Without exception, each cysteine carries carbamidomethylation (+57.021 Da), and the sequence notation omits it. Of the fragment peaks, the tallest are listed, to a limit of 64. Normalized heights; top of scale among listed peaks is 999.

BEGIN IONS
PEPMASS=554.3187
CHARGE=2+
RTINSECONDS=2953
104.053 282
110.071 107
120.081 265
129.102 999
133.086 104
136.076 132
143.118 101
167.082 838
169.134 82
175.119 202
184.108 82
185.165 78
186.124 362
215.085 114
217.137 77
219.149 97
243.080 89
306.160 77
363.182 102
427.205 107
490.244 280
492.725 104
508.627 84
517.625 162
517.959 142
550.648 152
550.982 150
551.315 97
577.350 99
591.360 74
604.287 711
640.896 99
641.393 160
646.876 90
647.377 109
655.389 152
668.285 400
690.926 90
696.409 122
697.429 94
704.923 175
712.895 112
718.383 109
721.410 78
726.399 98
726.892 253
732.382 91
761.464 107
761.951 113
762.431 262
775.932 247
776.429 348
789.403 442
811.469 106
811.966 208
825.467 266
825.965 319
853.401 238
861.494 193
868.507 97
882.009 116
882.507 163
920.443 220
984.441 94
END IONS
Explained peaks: 120.081 immonium F | 175.119 y1 | 219.149 a2 | 577.350 y5 | 861.494 y8
Ranked matches: {"VFGQVLAAFR": 0.90}
Molecular formula: C53H82N14O12
Share of listed intensity explained: 7%
Bonds covered: 3 of 9
Source protein: Kurtz arrestin (krz, Q9V393)
Taxon: Drosophila melanogaster
Precursor neutral mass: 1106.623 Da
Order not fixed by the main ion series: V1-F2, G3-V5, L6-F9

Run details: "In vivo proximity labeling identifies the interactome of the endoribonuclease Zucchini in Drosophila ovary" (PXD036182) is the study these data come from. Source organism: Drosophila melanogaster. Experimental condition: material: ovary; genotype: transgenic Zucchini-TurboID; treatment: bait: Zucchini-TurboID; extract: streptavidin-enriched biotinylated peptides. Protein cleavage by trypsin. The mass spectrometer used was Orbitrap Eclipse, with HCD as the fragmentation method.